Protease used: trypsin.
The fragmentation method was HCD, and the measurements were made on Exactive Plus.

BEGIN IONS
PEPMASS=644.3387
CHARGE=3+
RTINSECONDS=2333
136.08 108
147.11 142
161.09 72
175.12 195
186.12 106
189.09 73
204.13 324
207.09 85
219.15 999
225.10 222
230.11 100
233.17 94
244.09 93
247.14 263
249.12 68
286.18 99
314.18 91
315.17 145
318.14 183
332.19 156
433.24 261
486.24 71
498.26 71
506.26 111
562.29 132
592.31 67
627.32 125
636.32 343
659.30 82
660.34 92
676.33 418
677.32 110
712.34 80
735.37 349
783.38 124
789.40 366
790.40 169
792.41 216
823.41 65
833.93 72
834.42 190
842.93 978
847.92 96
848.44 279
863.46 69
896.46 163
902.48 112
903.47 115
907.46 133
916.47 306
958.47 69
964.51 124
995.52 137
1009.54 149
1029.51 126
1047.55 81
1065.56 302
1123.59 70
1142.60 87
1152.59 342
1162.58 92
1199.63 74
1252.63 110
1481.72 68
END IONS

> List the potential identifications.
VFTNNRPEAIINETQGK
Certainty: very high

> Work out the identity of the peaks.
a2	219.15
y15 2+	842.93
y6	676.33
y7	789.40
y2	204.13
y16 2+	916.47
b2	247.14
y4	433.24
y14 2+	792.41
y15-NH3 2+	834.42
y3	332.19
y3-NH3	315.17
y1	147.11
y16-H2O 2+	907.46
y5	562.29
b9	1029.51
b9-H2O 2+	506.26
y2-H2O	186.12
internal TQ	230.11
internal NE	244.09
y3-H2O	314.18
b10	1142.60
y6-NH3	659.30
y11	1199.63
y15-H2O 2+	833.93
internal TNNR	486.24
b8	958.47
internal FT	249.12
Looks chimeric with: HSTTGEILFER, charge 2, m/z 645.33; its peaks: y1 175.12, b2 225.10, y7 863.46, y8 964.51, y9 1065.56, y10 1152.59